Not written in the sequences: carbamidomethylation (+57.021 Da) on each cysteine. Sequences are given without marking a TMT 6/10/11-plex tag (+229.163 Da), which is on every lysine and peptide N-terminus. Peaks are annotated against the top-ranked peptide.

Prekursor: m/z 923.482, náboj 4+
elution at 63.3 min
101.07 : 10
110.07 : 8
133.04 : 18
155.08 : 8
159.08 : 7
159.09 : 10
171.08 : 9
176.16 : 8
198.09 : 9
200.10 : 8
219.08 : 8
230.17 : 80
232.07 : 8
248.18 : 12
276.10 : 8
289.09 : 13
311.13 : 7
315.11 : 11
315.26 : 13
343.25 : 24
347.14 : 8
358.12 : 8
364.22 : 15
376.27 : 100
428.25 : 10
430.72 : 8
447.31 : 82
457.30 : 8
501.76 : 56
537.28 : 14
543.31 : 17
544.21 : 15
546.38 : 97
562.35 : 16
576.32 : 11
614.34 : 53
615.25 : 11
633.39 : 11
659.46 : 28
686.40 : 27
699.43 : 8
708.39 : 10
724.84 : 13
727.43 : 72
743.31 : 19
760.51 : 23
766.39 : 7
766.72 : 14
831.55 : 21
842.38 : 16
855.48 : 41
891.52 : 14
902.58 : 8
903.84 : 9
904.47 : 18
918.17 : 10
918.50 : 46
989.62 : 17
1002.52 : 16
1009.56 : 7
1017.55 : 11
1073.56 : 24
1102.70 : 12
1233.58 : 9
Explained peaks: y1 +K (376.27), y2 +A (447.31), y3 +V (546.38), y4 +I (659.46), y5 +T (760.51), y6 +A (831.55), y7 +A (902.58), y8 +S (989.62), y9 +L (1102.70), b3 +ANQ (543.31), b4 +A (614.34), b5 +I (727.43), b6 +Q (855.48), b7 +M(ox) (1002.52), b8 +A (1073.56), b9 +C (1233.58), b8-CH4SO (1009.56), a5 (699.43), internal-PG (155.08), internal-SA (159.08), internal-QA (200.10), internal-M(ox)A (219.08), internal-AC (232.07), internal-QM(ox) (276.10), internal-CQ (289.09), internal-PGC (315.11), internal-QM(ox)A (347.14), internal-QVLS (428.25), internal-PGCTQ (544.21), internal-PGCTQA (615.25), Imm-Q (101.07), Imm-C(cam) (133.04), whole tag (230.17)
Putative peptide: ANQAIQM(ox)ACQSLGEPGCTQAQVLSAATIVAK
Match confidence: almost certain, 99%
Alternative assignments: none
Explained intensity: 65%; Backbone bonds with an ion: 16 of 30; Residues whose order the peaks leave open: A1-Q3, Q10-V22

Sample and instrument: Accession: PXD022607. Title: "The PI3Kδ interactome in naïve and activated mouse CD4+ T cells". The sample is from Mus musculus. Conditions of this sample: material: CD4+ T cell blasts; extract: streptavidin affinity purification; mixed: p110δ-AviTag vs control pull-down, unstimulated vs TCR-stimulated. Proteins were proteolysed with trypsin. Instrument = Q Exactive Plus; fragmentation = HCD.